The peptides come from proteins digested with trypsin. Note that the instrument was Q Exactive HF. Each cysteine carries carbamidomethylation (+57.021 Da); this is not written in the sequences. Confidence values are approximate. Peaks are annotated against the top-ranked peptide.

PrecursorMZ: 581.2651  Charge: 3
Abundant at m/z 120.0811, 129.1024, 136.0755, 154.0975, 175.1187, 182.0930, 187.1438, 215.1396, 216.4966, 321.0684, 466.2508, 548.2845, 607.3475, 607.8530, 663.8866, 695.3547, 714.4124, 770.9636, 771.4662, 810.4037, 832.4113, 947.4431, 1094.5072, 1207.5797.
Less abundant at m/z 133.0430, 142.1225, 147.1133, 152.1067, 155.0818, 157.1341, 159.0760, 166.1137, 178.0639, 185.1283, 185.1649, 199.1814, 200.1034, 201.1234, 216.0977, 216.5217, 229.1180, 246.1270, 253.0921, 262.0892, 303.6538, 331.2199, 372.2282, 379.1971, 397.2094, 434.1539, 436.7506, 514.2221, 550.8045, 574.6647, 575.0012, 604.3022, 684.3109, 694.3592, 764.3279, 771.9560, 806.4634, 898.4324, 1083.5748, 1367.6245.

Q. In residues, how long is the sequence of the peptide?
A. It contains 13 residues.

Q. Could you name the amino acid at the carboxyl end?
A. The residue is arginine (R).

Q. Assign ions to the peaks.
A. 175.1187 is y1 +R; 548.2845 is y4 +MLE; 695.3547 is y5 +F; 832.4113 is y6 +H; 947.4431 is y7 +D; 1094.5072 is y8 +F; 1207.5797 is y9 +L; 604.3022 is y9^2; 1367.6245 is y10 +C; 684.3109 is y10^2; 764.3279 is y11^2 +C; 215.1396 is b2 +LT; 187.1438 is a2; 434.1539 is CCL internal; 120.0811 is imm F; 133.0430 is imm C(cam)

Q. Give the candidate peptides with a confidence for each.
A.
1. LTCCLFDHFMLER: firm

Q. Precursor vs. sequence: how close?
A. The calculated m/z is 581.2668, so the error is -2.9 ppm.